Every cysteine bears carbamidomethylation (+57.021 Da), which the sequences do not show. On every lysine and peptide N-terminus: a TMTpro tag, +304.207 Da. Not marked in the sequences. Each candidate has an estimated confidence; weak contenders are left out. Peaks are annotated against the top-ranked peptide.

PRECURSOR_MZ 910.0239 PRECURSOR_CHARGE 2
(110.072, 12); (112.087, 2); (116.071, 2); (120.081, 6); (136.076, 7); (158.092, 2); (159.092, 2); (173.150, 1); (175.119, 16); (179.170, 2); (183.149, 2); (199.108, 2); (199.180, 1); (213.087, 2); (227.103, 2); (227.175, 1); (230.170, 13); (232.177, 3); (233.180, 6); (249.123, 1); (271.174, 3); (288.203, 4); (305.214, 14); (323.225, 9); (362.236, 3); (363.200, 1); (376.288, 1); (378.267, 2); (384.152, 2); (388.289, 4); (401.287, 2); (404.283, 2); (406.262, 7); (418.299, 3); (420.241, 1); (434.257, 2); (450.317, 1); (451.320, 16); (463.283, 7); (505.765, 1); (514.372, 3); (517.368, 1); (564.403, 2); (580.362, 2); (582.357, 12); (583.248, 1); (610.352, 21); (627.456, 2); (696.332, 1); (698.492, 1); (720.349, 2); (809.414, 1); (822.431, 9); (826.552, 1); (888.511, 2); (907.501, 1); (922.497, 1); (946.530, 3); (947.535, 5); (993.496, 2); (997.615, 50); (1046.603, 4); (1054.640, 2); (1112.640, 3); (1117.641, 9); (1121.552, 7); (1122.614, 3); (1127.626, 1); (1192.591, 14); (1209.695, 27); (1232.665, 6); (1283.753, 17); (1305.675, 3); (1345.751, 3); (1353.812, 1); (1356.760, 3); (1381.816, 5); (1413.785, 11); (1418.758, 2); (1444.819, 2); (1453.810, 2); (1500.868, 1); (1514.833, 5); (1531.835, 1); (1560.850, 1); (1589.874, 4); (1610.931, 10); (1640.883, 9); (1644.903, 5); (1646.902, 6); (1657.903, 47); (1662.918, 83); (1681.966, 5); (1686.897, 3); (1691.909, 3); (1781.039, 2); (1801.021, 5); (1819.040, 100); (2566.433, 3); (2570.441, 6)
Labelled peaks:
ion	m/z
y1+ +R	175.119
y2+ +L	288.203
y3+ +L	401.287
y4+ +L	514.372
y5+ +L	627.456
y6+ +A	698.492
y7+ +Q	826.552
y9+ +GN	997.615
y10+ +N[Deamidated]	1112.640
y11+ +P	1209.695
y12+ +F	1356.760
y13+ +G	1413.785
b1+ +T	406.262
b2+ +G	463.283
b3+ +F	610.352
b5+ +PN[Deamidated]	822.431
b7+ +GN	993.496
b8+ +Q	1121.552
b9+ +A	1192.591
b10+ +L	1305.675
b11+ +L	1418.758
b12+ +L	1531.835
y1-NH3+	158.092
y2-NH3+	271.174
a1+	378.267
a3+	582.357
precursor+	1819.040
internal-PN[Deamidated]GN	384.152
internal-PN[Deamidated]GNQA	583.248
immonium R-NH3	112.087
immonium F	120.081
intact tag	305.214
Rank 1: TGFPN[Deamidated]GNQALLLLR
Estimated probability: 99%
PTMs: deamidation on N5
Calculated mass: 1818.0324 Da
Matched intensity: 47%
Bonds covered: 12 of 13
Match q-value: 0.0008
Protein match: Leucine-rich PPR motif-containing protein, mitochondrial (LRPPRC, A0A9F2NB06)
Location: 112-125
Residues whose order the peaks leave open: G6-N7

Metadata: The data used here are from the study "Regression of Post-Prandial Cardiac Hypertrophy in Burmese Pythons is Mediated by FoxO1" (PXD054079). Species sampled: Python bivittatus. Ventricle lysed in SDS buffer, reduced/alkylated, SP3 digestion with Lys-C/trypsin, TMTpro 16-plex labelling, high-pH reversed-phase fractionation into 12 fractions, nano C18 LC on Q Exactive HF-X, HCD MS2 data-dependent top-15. Sample details: material: heart ventricle tissue; mixed: pooled feeding timepoints (TMT multiplex). Proteins were cut into peptides with trypsin. Spectrometer: Q Exactive HF-X. Peaks come from MaxQuant's processed lists, in which most multiply charged fragments are given as 1+.